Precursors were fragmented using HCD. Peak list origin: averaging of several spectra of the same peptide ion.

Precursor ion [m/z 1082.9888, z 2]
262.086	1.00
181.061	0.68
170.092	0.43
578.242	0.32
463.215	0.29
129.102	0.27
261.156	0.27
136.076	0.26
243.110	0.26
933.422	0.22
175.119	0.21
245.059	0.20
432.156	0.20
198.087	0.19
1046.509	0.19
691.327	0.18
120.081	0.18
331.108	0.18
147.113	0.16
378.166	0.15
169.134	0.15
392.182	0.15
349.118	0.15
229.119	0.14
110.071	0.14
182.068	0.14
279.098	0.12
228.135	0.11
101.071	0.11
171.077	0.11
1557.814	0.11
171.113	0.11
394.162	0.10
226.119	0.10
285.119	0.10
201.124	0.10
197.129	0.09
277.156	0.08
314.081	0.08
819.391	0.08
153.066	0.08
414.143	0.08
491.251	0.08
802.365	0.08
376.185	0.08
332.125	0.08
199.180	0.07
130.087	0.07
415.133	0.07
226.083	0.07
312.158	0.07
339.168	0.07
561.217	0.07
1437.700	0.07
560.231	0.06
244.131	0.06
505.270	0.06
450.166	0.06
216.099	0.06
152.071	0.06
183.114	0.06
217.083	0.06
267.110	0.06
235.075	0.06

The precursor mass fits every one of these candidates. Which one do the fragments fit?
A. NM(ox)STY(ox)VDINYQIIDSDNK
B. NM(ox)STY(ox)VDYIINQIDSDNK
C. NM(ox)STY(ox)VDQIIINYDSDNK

Best fit: B
For the b and y ions, the match counts are 10 for A, 13 for B and 9 for C.

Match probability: 99%
What each peak is: 101.071 Q immonium, 129.102 y1-H2O, 130.087 y1-NH3, 136.076 Y immonium, 147.113 y1, 198.087 b2-CH4SO, 201.124 ID-CO internal, 228.135 IN internal, 229.119 ID internal, 235.075 M(ox)S internal, 243.110 NQ internal, 244.131 y2-NH3, 245.059 b2-NH3, 261.156 y2, 262.086 b2, 277.156 YI internal, 279.098 DY internal, 285.119 b3-CH4SO, 331.108 b3-H2O, 349.118 b3, 376.185 y3, 378.166 VDY internal, 392.182 DYI internal, 394.162 Y(ox)VD internal, 432.156 b4-H2O, 450.166 b4, 463.215 y4, 491.251 VDYI internal, 505.270 DYII internal, 560.231 y5-H2O, 561.217 y5-NH3, 578.242 y5, 691.327 y6, 802.365 y7-NH3, 819.391 y7, 933.422 y8, 1046.509 y9, 1437.700 y12